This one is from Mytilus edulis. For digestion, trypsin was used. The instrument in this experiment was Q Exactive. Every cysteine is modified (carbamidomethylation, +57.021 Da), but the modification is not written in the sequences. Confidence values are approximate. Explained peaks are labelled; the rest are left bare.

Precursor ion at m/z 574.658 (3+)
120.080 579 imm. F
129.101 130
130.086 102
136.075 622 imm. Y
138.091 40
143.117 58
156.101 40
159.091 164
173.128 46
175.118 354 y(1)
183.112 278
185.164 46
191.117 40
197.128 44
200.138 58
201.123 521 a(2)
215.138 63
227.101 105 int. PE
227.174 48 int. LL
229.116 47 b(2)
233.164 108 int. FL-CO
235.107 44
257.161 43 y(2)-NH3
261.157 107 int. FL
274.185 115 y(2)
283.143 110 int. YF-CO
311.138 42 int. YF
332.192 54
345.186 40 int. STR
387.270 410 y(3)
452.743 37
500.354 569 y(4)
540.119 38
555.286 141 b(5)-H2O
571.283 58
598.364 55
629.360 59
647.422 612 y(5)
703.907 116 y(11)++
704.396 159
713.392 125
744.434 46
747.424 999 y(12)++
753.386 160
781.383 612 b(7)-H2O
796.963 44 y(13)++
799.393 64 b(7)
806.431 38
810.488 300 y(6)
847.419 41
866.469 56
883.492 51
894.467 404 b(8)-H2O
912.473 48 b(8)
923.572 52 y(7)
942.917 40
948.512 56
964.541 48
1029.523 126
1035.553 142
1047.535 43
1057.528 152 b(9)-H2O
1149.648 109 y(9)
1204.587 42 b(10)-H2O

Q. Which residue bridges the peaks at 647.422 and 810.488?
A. gap=163.066; residue=tyrosine (Y); residue mass=163.063

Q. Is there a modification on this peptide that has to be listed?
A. Modifications to report: none.

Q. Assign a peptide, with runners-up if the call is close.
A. EVSTRPEIYFLLVR (confidence 0.99)

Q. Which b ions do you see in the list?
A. b2, b7 and b8.

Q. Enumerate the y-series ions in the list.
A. y1, y2, y3, y4, y5, y6, y7, y9, y11, y12 and y13.

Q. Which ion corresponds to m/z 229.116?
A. What appears at m/z 229.116 is b(2), namely the first 2 residues (EV), charge 1+.